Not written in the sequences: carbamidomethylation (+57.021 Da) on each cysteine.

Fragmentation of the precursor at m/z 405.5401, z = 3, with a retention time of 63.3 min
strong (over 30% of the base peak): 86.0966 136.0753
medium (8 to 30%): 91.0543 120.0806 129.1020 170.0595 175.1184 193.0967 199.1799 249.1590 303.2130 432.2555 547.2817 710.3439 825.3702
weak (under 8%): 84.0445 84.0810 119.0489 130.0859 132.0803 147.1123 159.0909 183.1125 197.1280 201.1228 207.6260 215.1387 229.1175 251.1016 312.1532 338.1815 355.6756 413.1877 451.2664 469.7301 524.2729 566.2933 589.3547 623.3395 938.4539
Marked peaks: [(175.1184, "y1 +R"), (303.2130, "y2 +K"), (432.2555, "y3 +E"), (547.2817, "y4 +D"), (710.3439, "y5 +Y"), (355.6756, "y5++"), (825.3702, "y6 +D"), (413.1877, "y6++"), (938.4539, "y7 +L"), (469.7301, "y7++"), (207.6260, "y3-H2O++"), (249.1590, "a2"), (201.1228, "int. LD-CO"), (229.1175, "int. LD"), (84.0445, "Imm-E-H2O"), (84.0810, "Imm-K-NH3"), (86.0966, "Imm-L/I"), (136.0753, "Imm-Y")]
Possible identities:
#1 YLLDYDEKR | 99%
Mods: none
Theoretical neutral mass: 1213.5979 Da
Error: +0.5 ppm
Explained intensity: 69%
Protein: E3.1.3.5 (MEDL_37563, A0A8S3T186)
Taxon: Mytilus edulis
Stretches of unproven order: Y1-L2

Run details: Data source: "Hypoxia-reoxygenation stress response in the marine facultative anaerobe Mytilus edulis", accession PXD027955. Sampled organism(s): Mytilus edulis. Proteins were cut into peptides with trypsin. Note that the instrument was Q Exactive.